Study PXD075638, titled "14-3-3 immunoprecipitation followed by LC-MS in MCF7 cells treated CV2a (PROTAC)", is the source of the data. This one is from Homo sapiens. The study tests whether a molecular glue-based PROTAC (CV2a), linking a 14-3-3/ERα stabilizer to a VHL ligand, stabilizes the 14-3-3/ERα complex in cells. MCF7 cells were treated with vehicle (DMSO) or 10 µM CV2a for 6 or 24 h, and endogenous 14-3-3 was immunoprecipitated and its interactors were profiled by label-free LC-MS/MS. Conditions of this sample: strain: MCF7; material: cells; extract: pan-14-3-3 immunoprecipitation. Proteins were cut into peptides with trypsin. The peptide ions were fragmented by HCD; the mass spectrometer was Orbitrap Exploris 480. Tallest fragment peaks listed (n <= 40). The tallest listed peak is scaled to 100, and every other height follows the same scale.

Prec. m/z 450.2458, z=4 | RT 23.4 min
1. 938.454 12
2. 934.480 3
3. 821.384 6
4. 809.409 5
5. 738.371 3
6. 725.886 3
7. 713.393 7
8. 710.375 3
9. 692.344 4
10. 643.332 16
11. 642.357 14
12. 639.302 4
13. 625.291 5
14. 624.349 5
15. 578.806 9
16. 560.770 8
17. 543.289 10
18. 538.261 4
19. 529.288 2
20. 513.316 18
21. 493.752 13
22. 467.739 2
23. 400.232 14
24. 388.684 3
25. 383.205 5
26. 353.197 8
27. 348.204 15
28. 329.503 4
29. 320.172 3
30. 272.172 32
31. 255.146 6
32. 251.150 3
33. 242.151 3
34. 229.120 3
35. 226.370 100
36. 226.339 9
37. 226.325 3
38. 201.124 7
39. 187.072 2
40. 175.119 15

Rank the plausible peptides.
{"PLHPARPGC(+57.02)VAELQPR": 0.99}

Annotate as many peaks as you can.
* 272.172 = y2
* 513.316 = y4
* 643.332 = b12^2+
* 175.119 = y1
* 348.204 = b3
* 400.232 = y3
* 642.357 = y5
* 493.752 = b9^2+
* 543.289 = b10^2+
* 578.806 = b11^2+
* 713.393 = y6
* 255.146 = y2-NH3
* 624.349 = y5-H2O
* 383.205 = y3-NH3
* 329.503 = b9^3+
* 639.302 = int. PARPGC(+57.02)
* 725.886 = y13^2+
* 242.151 = int. LQ
* 251.150 = int. LH

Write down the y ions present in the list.
y1, y2, y3, y4, y5, y6 and y13.

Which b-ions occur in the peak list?
b3, b9, b10, b11 and b12.

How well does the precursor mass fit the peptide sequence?
We calculate m/z 450.2440, so the error is +4.0 ppm.